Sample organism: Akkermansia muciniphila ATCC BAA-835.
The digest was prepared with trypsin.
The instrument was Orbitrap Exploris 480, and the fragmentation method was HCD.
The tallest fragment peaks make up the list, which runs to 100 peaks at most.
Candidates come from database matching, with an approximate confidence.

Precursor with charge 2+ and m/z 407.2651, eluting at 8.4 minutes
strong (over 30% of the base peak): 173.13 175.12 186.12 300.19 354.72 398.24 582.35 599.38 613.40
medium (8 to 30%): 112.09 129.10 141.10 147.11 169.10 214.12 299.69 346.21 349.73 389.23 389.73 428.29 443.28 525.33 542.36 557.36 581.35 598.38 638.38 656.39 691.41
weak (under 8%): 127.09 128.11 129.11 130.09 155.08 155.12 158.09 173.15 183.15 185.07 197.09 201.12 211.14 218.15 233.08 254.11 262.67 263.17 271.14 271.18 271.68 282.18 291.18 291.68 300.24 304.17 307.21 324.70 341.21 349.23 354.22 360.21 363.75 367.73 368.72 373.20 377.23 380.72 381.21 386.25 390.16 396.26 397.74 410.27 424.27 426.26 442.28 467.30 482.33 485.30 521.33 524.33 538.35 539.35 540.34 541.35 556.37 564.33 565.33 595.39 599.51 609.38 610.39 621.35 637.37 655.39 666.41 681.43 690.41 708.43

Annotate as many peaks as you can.
y1 +K at 147.11, y2 +A at 218.15, y4 +PL at 428.29, y6 +GK at 613.40, y6^2 at 307.21, y7^2 +I at 363.75, b2 +SI at 201.12, y1-H2O at 129.10, y1-NH3 at 130.09, y4-H2O at 410.27, a2 at 173.13

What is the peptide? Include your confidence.
SIGKPLAK 0.98
Looks chimeric with: NVGPIRR [z=2] - y1 at 175.12, b2 at 214.12, b3 at 271.14, y4 at 541.35, y5 at 598.38, b6 at 637.37